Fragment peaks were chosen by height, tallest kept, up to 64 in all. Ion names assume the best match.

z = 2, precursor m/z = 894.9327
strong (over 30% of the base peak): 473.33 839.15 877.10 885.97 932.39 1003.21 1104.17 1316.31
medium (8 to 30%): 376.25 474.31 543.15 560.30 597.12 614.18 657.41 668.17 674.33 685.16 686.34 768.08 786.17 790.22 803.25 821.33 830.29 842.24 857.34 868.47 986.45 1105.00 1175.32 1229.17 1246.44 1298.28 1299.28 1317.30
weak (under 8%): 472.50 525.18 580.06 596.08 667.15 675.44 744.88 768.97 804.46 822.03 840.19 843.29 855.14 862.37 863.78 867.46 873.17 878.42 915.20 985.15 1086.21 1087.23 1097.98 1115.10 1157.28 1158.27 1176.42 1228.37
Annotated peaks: y1 376.25, y2 473.33, y2 isotope 474.31, b6-H2O 525.18, b6 543.15, y3 560.30, b7-H2O 596.08, b7-NH3 597.12, b7 614.18, b8-H2O 667.15, b8-NH3 668.17, y4 674.33, y4 isotope 675.44, b8 685.16, b8 isotope 686.34, y13²⁺ 744.88, b9-H2O 768.08, b9-H2O isotope 768.97, b9 786.17, y5 803.25, y15²⁺ 830.29, b10-H2O 839.15, b10 857.34, prec-H2O²⁺ 885.97, y6-NH3 915.20, y6 932.39, b11 or y7-NH3 986.45, y7 1003.21, y8 1104.17, y8 isotope 1105.00, y9 1175.32, y9 isotope 1176.42, y10-H2O 1228.37, y10 1246.44, b14-H2O 1298.28, b14-H2O isotope 1299.28, b14 1316.31, b14 isotope 1317.30
Peptide matches:
  [+42.0106]-SGNGNAAATAEENSPK[+229.1629] | high
Chemical formula: C69[13C]4H118N21[15N]O30
Calculated mass: 1787.8489 Da
Precursor error: +1.1 ppm
Explained intensity: 76%
From protein: Porphobilinogen deaminase (HMBS, P08397)
Residues: 2-17
Protein's organism: Homo sapiens
Neutral mass: 1787.851 Da
Stretches of unproven order: G2-N3, G4-A6

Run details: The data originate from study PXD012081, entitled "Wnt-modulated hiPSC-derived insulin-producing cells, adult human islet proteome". Source species: Homo sapiens. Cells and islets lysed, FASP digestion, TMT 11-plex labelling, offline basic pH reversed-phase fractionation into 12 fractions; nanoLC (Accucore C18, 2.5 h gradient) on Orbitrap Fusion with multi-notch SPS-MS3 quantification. Conditions of this sample: run type: fraction series; material: hiPSC-derived pancreatic endocrine cells and adult pancreatic islets (mixed in TMT pool); extract: basic pH reversed-phase peptide fraction. Digestion of the proteins employed trypsin. Measured on Orbitrap Fusion (CID). Fragment masses are of low resolution, good to about 0.5 m/z.